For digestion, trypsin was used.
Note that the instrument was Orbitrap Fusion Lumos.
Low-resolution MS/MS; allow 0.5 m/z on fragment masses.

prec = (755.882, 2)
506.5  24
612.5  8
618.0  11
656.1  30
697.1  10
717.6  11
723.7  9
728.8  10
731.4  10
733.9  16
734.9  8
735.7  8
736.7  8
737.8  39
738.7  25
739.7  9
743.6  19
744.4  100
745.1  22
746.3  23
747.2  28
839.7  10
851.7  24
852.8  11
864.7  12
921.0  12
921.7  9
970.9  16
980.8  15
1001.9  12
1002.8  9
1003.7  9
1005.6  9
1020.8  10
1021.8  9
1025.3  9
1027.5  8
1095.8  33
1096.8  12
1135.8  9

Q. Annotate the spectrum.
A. 1095.8 y9, 656.1 y11(2+), 747.2 prec-H2O(2+), 506.5 y4, 851.7 y7, 980.8 y8, 1096.8 y9 13C, 852.8 y7 13C, 1005.6 b9, 612.5 y10(2+)

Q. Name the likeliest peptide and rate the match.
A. SLSKDEVMDFIAR
ID confidence: almost certain

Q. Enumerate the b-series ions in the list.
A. b9.

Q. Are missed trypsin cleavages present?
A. Cleavage did not occur after K4; the total is 1.